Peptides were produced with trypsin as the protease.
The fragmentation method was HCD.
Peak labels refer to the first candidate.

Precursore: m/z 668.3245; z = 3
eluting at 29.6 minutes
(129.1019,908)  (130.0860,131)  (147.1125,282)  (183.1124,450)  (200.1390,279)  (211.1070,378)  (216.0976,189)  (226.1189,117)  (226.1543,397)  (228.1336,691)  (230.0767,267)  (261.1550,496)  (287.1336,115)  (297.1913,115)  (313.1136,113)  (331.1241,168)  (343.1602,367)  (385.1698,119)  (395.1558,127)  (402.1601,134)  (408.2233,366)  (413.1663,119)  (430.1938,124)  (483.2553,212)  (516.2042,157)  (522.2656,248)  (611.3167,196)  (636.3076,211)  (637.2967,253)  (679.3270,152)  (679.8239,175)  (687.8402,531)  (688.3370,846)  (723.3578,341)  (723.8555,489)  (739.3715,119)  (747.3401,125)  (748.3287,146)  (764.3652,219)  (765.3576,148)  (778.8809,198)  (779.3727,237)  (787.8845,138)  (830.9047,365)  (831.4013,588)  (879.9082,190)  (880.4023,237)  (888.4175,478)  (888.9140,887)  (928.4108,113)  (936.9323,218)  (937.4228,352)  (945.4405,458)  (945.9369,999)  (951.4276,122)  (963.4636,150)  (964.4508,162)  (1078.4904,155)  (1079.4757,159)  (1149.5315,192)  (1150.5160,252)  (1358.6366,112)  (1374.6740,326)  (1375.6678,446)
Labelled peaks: 129.1019 = y1-H2O, 130.0860 = y1-NH3, 147.1125 = y1, 200.1390 = a2, 211.1070 = b2-NH3, 216.0976 = int SQ, 226.1543 = int PK, 228.1336 = b2, 230.0767 = int ND, 261.1550 = y2, 287.1336 = int SQA, 297.1913 = int APK, 313.1136 = int DSQ-H2O, 331.1241 = int DSQ, 343.1602 = b3, 402.1601 = int DSQA, 408.2233 = y3, 413.1663 = b4-NH3, 430.1938 = b4, 483.2553 = int PKADA, 522.2656 = y4, 611.3167 = int PKADAQ, 636.3076 = y5, 679.3270 = y12-NH3 2+, 679.8239 = y12-NH3 2+ isotope, 687.8402 = y12 2+, 688.3370 = y12 2+ isotope, 723.3578 = y13 2+, 723.8555 = y13 2+ isotope, 747.3401 = y6-NH3, 764.3652 = y6, 778.8809 = y14-NH3 2+, 830.9047 = y15 2+, 831.4013 = y15 2+ isotope, 879.9082 = y16-NH3 2+, 880.4023 = y16-NH3 2+ isotope, 888.4175 = y16 2+, 888.9140 = y16 2+ isotope, 936.9323 = y17-NH3 2+, 945.4405 = y17 2+, 945.9369 = y17 2+ isotope, 963.4636 = y8, 1078.4904 = y9, 1149.5315 = y10, 1374.6740 = y12, 1375.6678 = y12 isotope
Ranked matches:
1. LNDSQAPKADAQQNNFNK | 0.99
Modifications: none; Theoretical neutral mass: 2001.9504 Da; Error: +0.6 ppm; Explained intensity: 82%; Bonds covered: 15 of 17; Residues whose order the peaks leave open: P7-K8, A11-Q12